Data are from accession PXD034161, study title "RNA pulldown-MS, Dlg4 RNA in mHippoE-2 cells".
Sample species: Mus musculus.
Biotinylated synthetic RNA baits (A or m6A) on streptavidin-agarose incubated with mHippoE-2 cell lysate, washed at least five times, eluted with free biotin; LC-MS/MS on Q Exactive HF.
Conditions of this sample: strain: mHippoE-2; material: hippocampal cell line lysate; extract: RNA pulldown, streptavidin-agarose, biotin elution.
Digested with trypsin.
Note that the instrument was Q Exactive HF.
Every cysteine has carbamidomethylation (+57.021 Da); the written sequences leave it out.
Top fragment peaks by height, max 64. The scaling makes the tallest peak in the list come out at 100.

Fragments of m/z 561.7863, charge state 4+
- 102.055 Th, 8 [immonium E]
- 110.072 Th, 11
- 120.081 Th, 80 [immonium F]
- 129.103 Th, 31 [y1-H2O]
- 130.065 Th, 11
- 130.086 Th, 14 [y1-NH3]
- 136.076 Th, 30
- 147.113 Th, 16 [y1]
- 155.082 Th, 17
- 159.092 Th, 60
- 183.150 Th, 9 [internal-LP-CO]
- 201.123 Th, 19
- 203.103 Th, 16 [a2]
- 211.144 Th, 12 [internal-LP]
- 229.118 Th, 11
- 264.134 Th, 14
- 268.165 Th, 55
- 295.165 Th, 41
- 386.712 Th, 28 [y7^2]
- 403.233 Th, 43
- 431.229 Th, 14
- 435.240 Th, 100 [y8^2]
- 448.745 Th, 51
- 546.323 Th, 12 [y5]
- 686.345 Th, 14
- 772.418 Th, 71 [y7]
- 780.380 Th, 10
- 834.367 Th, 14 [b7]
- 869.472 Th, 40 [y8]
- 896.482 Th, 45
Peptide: TEM(+15.99)KQEAPPSFLPPEASQLK (90%)
Chemical formula: C99H158N24O33S
Explained intensity: 50%
Backbone bonds with an ion: 5 of 19
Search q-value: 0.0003
Protein match: Heterogeneous nuclear ribonucleoprotein U-like protein 1 (Hnrnpul1, Q8VDM6)
Precursor neutral mass: 2243.116 Da